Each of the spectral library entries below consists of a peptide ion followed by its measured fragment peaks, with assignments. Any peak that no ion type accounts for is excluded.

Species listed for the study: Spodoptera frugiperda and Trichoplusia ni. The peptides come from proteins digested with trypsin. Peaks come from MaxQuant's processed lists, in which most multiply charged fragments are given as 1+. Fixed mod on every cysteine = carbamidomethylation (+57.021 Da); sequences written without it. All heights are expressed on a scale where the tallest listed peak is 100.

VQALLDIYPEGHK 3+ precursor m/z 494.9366
[129.103,2] y1-H2O+
[136.076,79] immonium Y
[147.113,1] y1+
[211.108,7] b2-NH3+
[228.135,18] b2+
[299.172,10] b3+
[313.187,5] QAL internal
[341.195,19] y3+
[384.263,2] a4+
[412.258,8] b4+
[413.240,8] ALLD internal
[421.182,10] PEGH internal
[452.225,4] y4-H2O+
[470.234,6] y4+
[549.279,18] y5-H2O+
[567.289,100] y5+
[623.348,1] b6-NH3+
[640.369,22] b6+
[683.357,1] y12-H2O++
[712.346,4] y6-H2O+
[730.353,43] y6+
[753.458,4] b7+
[843.443,10] y7+
[941.449,1] y8-NH3+
[958.462,32] y8+
[1071.546,16] y9+
Estimated confidence: 0.99

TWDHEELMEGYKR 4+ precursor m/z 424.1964
[136.076,9] immonium Y
[159.092,17] immonium W
[175.119,23] y1+
[233.643,5] y3++
[260.140,19] a2+
[286.189,6] y2-NH3+
[288.136,3] b2+
[303.215,16] y2+
[326.676,5] y5++
[382.136,9] DHE internal
[439.172,5] WDH internal
[466.278,11] y3+
[504.255,6] y8-H2O++
[506.277,5] y4-NH3+
[509.236,7] HEEL internal
[511.180,19] DHEE internal
[523.300,28] y4+
[568.216,4] WDHE internal
[634.332,42] y5-H2O+
[652.343,100] y5+
[669.267,3] b5+
[783.383,46] y6+
[896.468,13] y7+
[1025.514,13] y8+
[1154.551,12] y9+
[1291.612,34] y10+
[1388.622,9] y11-H2O+
[1406.638,38] y11+
[1575.691,25] y12-NH3+
[1592.720,8] y12+
Estimated confidence: 0.99

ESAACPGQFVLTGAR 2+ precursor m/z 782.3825
[133.043,4] immonium C(cam)
[175.118,2] y1+
[199.071,2] b2-H2O+
[232.075,2] AC internal
[270.109,8] b3-H2O+
[283.140,3] PGQ internal
[288.119,6] b3+
[303.114,1] AAC internal
[303.177,2] y3+
[331.162,2] a4+
[341.145,5] b4-H2O+
[359.155,5] b4+
[404.227,3] y4+
[430.208,2] PGQF internal
[517.310,4] y5+
[529.277,2] PGQFV internal
[616.375,5] y6+
[763.445,7] y7+
[891.505,2] y8+
[948.531,8] y9+
[1028.558,3] y10-NH3+
[1045.579,100] y10+
[1205.610,24] y11+
[1276.650,6] y12+
Estimated confidence: 0.99